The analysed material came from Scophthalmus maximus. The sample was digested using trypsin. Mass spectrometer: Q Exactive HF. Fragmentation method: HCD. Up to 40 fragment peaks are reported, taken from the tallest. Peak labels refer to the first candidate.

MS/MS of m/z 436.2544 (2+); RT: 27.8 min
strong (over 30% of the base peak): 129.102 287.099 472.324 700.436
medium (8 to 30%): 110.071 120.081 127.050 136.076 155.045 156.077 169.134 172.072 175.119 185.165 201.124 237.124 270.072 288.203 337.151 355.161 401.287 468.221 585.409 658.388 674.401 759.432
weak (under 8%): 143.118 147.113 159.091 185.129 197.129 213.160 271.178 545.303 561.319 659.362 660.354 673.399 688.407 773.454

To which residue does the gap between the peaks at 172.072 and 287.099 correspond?
gap=115.027; residue=aspartate (D); residue mass=115.027

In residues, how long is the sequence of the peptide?
Length: 8 residues.

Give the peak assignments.
b2-NH3 at 155.045, b2 at 172.072, y1 at 175.119, internal IA at 185.129, b3-NH3 at 270.072, y2-NH3 at 271.178, b3 at 287.099, y2 at 288.203, y3 at 401.287, y4 at 472.324, y5 at 585.409, y6 at 700.436

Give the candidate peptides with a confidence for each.
#1 GNDIALLR, 0.99

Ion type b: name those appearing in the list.
b2 and b3.

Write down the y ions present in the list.
y1, y2, y3, y4, y5 and y6.